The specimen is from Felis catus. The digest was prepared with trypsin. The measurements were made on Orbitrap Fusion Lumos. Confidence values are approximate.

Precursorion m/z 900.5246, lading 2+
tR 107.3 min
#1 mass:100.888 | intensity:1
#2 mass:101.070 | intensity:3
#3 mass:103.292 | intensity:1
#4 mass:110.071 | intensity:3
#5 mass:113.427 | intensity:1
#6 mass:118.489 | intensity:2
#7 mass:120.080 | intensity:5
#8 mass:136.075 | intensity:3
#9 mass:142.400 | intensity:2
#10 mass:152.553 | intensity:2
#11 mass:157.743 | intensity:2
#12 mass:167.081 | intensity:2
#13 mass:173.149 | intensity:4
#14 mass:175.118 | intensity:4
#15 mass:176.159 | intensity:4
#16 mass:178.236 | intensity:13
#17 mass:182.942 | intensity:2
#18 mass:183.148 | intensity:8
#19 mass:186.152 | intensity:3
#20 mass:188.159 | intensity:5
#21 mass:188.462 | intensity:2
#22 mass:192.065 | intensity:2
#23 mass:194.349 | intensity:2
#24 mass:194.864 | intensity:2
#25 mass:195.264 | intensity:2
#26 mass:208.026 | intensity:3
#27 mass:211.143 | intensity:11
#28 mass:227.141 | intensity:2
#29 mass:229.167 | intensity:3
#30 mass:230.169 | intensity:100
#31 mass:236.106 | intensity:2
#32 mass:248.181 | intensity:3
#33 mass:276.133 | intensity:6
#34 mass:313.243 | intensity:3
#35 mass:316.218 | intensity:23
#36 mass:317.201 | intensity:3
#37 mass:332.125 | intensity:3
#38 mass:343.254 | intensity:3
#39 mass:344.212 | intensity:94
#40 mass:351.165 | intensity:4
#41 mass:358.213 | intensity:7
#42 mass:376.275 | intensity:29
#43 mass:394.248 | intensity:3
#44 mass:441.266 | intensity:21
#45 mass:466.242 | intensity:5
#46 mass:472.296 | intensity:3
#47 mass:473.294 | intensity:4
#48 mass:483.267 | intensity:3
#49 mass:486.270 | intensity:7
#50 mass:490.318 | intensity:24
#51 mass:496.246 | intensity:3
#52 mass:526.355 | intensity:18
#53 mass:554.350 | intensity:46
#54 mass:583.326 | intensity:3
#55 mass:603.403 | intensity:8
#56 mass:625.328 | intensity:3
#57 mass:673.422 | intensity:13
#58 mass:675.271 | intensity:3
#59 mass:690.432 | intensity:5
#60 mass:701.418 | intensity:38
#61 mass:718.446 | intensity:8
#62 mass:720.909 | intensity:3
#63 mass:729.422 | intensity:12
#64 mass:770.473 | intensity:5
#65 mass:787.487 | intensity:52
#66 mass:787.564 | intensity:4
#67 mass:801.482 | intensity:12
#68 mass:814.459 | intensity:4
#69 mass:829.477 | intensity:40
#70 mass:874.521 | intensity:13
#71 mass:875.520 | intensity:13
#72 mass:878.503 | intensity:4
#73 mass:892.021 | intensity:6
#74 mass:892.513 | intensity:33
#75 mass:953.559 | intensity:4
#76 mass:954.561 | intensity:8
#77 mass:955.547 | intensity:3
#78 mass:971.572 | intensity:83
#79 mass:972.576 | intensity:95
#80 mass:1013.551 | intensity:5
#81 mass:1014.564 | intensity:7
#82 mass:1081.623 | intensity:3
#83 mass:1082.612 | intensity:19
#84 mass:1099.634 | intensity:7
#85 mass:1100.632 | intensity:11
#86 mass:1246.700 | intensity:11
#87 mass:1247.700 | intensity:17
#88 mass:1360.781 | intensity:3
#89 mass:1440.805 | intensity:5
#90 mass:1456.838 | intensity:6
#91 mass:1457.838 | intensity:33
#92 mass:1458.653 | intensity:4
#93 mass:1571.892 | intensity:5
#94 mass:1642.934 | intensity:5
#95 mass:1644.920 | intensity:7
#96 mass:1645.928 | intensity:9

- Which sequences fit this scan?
  [+229.1629]-NPLFQPSPSLNK[+229.1629]
Confidence: 99%

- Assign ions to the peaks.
  Q immonium 101.070, F immonium 120.080, PL-CO internal 183.148, PL internal 211.143, whole tag 230.169, FQ internal 276.133, a1 316.218, b1 344.212, PLF internal 358.213, y1 376.275, b2 441.266, y2-NH3 473.294, PLFQ internal 486.270, y2 490.318, a3 526.355, b3 554.350, PLFQP internal 583.326, y3 603.403, a4 673.422, y4 690.432, b4 701.418, y5 787.487, a5 801.482, b5 829.477, y6 874.521, y6 M+1 875.520, y7-H2O 953.559, y7 971.572, y7 M+1 972.576, y8-H2O 1081.623, y8-NH3 1082.612, y8 1099.634, y9 1246.700, y11 1456.838

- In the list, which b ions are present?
  b1, b2, b3, b4 and b5.

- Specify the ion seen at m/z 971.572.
  The peak at m/z 971.572 comes from y7, that is, the last 7 residues (PSPSLNK), charge 1+.

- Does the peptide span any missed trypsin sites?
  Missed sites: 0.